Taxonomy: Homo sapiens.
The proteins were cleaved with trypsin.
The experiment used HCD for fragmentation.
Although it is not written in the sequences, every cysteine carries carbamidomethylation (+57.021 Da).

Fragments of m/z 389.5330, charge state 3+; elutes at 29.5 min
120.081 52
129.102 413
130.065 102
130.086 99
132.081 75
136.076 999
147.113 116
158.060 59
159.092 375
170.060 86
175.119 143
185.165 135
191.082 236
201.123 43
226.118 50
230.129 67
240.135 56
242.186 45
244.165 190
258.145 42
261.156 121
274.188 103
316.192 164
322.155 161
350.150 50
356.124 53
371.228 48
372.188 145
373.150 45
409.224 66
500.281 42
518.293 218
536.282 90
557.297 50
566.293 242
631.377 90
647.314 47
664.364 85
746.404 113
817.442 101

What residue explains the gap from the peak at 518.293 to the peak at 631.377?
Peak-to-peak difference 113.084; matches leucine or isoleucine (L/I), residue mass 113.084.

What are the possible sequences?
YWADIKENK
How sure: firm, 99%

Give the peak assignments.
- y1-H2O, 129.10
- y1-NH3, 130.09
- imm Y, 136.08
- y1, 147.11
- imm W, 159.09
- int KE-H2O, 240.14
- int IK, 242.19
- int KE, 258.15
- y2, 261.16
- y5++, 316.19
- a2, 322.16
- b2, 350.15
- int IKE, 371.23
- y3-H2O, 372.19
- int WAD, 373.15
- y7++, 409.22
- y4-H2O, 500.28
- y4, 518.29
- y5, 631.38
- y6, 746.40
- y7, 817.44